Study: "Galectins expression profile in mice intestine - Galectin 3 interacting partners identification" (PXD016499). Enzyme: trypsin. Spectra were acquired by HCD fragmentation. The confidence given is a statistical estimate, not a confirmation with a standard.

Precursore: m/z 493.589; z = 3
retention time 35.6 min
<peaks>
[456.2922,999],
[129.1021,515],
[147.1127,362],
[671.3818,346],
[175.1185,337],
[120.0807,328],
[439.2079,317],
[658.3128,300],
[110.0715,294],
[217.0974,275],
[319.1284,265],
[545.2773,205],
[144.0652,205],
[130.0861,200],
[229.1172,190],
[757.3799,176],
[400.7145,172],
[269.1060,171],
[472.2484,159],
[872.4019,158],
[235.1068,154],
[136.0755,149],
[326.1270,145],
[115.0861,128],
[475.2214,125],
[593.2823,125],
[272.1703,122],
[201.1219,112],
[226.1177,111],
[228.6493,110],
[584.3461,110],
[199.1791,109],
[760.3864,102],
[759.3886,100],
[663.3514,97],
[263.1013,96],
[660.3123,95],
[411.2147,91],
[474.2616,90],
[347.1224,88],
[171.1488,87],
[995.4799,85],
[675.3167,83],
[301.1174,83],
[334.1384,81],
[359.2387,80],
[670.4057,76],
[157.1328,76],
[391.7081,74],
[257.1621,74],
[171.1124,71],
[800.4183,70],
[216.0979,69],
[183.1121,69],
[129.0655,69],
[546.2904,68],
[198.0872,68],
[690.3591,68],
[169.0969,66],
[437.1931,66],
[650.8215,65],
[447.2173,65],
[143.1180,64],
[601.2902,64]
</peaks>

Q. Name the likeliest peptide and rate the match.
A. MHGLPGSQSQPALR
Confidence in the match: near certain, 99%
Alternative assignments: -

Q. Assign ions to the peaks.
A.
- 175.12: y1
- 359.24: y3
- 456.29: y4
- 228.65: y4²⁺
- 584.35: y5
- 671.38: y6
- 472.25: y9²⁺
- 269.11: b2
- 326.13: b3
- 439.21: b4
- 593.28: b6
- 391.71: y7-NH3²⁺
- 411.21: a4
- 110.07: imm H

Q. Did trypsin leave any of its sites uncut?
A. Zero.